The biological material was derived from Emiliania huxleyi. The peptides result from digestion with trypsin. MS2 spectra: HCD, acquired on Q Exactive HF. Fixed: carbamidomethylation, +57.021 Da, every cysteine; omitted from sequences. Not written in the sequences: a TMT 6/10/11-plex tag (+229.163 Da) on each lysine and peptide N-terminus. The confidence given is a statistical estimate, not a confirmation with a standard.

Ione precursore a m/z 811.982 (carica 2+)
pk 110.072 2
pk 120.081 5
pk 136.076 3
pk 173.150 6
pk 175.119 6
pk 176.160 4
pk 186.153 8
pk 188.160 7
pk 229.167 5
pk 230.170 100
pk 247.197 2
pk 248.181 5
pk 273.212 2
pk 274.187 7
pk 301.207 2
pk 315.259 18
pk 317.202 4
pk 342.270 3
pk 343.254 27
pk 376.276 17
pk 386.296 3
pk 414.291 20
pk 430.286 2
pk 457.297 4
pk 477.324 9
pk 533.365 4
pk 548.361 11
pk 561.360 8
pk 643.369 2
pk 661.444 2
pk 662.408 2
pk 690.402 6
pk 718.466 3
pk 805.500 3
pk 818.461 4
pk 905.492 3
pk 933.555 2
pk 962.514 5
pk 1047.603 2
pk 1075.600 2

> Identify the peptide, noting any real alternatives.
IAFEQSGIATK
Certainty: secure, 99%

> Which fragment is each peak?
120.081 is imm F | 230.170 is tag ion | 315.259 is a1 | 343.254 is b1 | 376.276 is y1 | 386.296 is a2 | 414.291 is b2 | 477.324 is y2 | 533.365 is a3 | 548.361 is y3 | 561.360 is b3 | 661.444 is y4 | 662.408 is a4 | 690.402 is b4 | 718.466 is y5 | 805.500 is y6 | 818.461 is b5 | 905.492 is b6 | 933.555 is y7 | 962.514 is b7 | 1047.603 is a8 | 1075.600 is b8

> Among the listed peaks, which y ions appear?
y1, y2, y3, y4, y5, y6 and y7.

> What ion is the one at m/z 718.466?
You are looking at y5 at m/z 718.466, which corresponds to the last 5 residues (GIATK), charge 1+.

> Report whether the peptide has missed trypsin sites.
Missed cleavages: none.